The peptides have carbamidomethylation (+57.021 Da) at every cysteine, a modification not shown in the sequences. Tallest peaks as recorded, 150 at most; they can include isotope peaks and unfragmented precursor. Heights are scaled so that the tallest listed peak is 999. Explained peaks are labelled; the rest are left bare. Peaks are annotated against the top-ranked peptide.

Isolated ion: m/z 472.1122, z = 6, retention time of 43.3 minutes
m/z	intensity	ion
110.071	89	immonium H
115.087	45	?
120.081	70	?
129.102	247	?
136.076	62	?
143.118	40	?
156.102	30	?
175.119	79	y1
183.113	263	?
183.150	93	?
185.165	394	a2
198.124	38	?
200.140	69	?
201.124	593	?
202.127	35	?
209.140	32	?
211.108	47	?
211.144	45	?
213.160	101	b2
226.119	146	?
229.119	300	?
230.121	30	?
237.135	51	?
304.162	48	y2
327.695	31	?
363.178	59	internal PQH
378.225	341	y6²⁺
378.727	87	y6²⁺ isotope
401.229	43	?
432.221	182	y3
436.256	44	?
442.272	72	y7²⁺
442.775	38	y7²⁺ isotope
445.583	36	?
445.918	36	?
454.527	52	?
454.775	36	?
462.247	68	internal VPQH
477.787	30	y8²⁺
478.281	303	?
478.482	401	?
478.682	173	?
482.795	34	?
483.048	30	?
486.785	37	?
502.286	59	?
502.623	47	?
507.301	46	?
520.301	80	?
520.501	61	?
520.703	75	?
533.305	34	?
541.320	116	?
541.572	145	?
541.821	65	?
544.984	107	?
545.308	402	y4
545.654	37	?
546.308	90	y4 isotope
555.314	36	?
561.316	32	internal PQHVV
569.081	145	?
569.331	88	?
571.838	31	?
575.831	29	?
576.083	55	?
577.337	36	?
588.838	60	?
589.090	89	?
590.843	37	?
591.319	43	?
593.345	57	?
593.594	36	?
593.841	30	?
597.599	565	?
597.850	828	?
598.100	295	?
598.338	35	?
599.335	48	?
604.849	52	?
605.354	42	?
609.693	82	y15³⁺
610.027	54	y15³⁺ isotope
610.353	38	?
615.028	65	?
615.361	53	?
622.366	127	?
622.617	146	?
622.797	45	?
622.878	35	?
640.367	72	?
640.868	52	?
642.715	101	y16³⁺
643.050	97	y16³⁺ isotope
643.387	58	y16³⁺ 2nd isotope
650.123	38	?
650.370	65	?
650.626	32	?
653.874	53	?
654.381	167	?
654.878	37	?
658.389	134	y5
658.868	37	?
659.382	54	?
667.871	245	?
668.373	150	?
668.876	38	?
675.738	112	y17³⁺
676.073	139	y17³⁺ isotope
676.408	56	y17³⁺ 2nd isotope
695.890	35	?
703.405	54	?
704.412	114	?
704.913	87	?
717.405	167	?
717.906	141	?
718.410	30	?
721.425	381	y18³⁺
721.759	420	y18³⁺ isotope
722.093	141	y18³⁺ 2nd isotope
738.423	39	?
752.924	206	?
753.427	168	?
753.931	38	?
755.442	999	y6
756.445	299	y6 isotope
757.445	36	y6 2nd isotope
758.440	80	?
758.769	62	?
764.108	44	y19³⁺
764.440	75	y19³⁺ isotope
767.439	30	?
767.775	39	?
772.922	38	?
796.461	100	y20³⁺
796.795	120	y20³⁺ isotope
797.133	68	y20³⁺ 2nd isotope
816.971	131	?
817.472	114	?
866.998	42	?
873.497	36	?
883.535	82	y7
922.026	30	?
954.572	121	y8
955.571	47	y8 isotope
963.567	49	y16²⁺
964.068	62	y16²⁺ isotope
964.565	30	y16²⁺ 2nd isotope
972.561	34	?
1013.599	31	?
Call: IVEVPQHVVHEK(+42.05)VTHVAKPIIQER, probability 70% / other, probability 30%
Precursor neutral mass: 2826.630 Da

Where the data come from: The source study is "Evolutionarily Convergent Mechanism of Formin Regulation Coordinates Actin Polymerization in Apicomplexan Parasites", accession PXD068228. The origin of the sample is Toxoplasma gondii ME49. Conditions of this sample: strain: ME49; extract: in-gel tryptic digest. Digest: trypsin. Mass spectrometer: Orbitrap Eclipse.